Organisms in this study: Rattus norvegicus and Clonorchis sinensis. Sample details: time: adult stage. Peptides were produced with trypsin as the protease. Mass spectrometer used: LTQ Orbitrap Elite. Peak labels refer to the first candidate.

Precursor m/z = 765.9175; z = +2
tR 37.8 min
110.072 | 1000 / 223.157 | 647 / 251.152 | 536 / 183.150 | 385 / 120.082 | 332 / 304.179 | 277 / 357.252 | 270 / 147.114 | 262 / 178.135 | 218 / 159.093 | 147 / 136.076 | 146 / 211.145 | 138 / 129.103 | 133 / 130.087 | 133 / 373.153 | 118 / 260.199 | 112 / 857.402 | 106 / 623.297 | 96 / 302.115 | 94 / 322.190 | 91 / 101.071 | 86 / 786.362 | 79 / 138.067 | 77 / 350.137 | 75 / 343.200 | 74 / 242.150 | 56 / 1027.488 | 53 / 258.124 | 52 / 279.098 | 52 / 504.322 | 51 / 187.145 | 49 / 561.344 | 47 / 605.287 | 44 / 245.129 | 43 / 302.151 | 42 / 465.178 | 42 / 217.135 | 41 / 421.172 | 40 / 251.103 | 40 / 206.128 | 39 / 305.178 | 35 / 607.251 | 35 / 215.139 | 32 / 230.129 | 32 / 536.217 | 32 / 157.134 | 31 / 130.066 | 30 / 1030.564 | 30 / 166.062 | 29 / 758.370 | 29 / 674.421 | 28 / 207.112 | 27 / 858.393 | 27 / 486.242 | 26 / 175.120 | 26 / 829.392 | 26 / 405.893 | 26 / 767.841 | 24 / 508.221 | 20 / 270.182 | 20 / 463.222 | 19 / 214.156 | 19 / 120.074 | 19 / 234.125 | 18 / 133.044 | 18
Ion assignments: imm. H 110.072 | imm. F 120.082 | y1-H2O 129.103 | y1-NH3 130.087 | imm. Y 136.076 | y1 147.114 | imm. W 159.093 | PI-CO internal 183.150 | PI internal 211.145 | FP-CO internal 217.135 | a2 223.157 | AW-CO internal 230.129 | AIG internal 242.150 | FP internal 245.129 | DY-CO internal 251.103 | b2 251.152 | AW internal 258.124 | y2 260.199 | DY internal 279.098 | WD internal 302.115 | GFP internal 302.151 | b3-H2O 304.179 | b3 322.190 | DYA internal 350.137 | y3 357.252 | AWD internal 373.153 | DYAI internal 463.222 | WDY internal 465.178 | LAWD internal 486.242 | y4 504.322 | AWDY internal 536.217 | y5 561.344 | b5-H2O 605.287 | b5 623.297 | a6 758.370 | b6 786.362 | b7 857.402
Interpretation: HLAWDYAIGFPIK (99%)
PTMs: none; Chemical formula: C76H107N17O17; Explained intensity: 83%; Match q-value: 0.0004; Protein: Succinate dehydrogenase (Ubiquinone) cytochrome b subunit (CLF_105910, G7YEE0); Residues: 160-172; Taxon: Clonorchis sinensis; Measured neutral mass: 1529.820 Da; Order not fixed by the main ion series: H1-L2, W4-D5